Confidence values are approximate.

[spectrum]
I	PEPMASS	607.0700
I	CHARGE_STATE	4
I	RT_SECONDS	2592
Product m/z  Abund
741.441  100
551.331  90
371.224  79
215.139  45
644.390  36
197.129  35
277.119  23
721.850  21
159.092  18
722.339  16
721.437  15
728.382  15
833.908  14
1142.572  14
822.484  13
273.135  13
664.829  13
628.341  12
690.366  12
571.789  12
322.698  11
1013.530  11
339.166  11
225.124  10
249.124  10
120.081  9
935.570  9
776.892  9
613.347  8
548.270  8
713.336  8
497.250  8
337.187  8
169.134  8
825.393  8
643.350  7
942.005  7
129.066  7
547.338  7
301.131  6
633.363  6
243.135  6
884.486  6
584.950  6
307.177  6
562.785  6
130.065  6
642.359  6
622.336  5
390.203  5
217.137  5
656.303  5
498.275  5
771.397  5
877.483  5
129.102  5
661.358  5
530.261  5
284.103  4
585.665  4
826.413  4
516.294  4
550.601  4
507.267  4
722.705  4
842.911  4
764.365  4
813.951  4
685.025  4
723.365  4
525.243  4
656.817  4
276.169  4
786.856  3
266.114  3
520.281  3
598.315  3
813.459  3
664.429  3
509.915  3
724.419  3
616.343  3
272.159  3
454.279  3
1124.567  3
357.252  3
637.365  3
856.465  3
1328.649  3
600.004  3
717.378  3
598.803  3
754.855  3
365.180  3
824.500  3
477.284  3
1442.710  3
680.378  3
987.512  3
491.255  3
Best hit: EINWEELERKEIDPPFRPK, probability 0.90
Formula: C110H169N29O33; Calculated mass: 2424.2438 Da; Protein's organism: Homo sapiens; Measured neutral mass: 2424.251 Da; Order taken from the database: E1-I2, E6-I12, F16-K19
Fragment matches: 120.08 Imm-F, 129.10 y1-H2O, 159.09 Imm-W, 215.14 a2, 225.12 b2-H2O, 243.14 b2, 273.14 NW-CO internal, 301.13 NW internal, 322.70 y5++, 339.17 b3-H2O, 371.22 y6++, 525.24 b4-H2O, 547.34 y4, 628.34 y15+++, 644.39 y5, 690.37 y16+++, 724.42 y6-NH3, 728.38 y17+++, 741.44 y6, 776.89 b12-NH3++, 833.91 b13-H2O++, 842.91 b13++, 856.47 y7, 877.48 y14++, 942.01 y15++

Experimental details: The sample is from Homo sapiens. Proteolytic enzyme: trypsin. Fragmentation = HCD.